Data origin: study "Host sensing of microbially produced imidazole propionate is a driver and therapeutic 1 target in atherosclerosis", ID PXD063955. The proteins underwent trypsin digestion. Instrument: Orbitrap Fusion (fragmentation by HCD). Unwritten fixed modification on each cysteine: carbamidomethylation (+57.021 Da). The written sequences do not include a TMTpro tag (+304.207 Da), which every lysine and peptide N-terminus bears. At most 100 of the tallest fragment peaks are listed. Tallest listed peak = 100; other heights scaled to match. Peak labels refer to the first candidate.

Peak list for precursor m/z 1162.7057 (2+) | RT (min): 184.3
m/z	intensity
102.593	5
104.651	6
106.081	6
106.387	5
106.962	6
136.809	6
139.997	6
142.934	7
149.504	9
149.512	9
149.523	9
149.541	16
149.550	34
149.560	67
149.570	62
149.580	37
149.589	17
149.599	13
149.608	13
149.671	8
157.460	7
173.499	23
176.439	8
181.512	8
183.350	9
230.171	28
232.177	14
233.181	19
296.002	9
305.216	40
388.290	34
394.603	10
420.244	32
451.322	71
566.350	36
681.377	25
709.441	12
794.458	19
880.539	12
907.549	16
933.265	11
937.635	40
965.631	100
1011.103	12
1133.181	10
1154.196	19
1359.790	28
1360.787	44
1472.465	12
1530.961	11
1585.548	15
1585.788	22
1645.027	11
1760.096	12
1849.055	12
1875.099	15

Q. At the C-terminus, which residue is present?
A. Lysine, written K.

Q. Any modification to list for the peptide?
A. No modifications to list.

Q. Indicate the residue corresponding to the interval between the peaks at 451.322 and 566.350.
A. The step is 115.028; aspartate (D) has residue mass 115.027 and matches it.

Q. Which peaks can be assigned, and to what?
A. 451.322 -> y1; 566.350 -> y2; 681.377 -> y3; 794.458 -> y4; 907.549 -> y5; 1359.790 -> y9; 420.244 -> b1; 965.631 -> b3; 709.441 -> b7 2+; 1530.961 -> b8; 937.635 -> a3; 1154.196 -> precursor-NH3 2+; 305.216 -> tag ion; 1360.787 -> y9 iso1

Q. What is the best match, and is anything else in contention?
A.
- DLKPQNLLIDDK - confident